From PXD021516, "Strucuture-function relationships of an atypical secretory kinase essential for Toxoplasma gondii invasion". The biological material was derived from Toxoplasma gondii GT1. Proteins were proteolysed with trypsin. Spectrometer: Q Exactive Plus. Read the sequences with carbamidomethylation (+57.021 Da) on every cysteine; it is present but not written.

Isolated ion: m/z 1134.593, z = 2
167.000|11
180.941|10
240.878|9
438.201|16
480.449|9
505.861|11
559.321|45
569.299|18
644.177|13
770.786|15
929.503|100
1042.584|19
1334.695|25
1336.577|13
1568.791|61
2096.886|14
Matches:
1. GTVTDLISFYELPSSVIGNQK (probable, 90%)
Molecular formula: C102H162N24O34
Bond coverage: 5 of 20
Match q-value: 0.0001
Protein match: Glycylpeptide N-tetradecanoyltransferase (TGGT1_209160, S7UJD9)
Protein's organism: Toxoplasma gondii
Measured neutral mass: 2267.171 Da
Stretches of unproven order: G1-I7, S8-F9, Y10-E11, P13-V16, I17-K21
Peak annotations: 559.321 [y5]; 569.299 [b6-H2O]; 929.503 [y9]; 1042.584 [y10]; 1334.695 [y12]; 1568.791 [y14]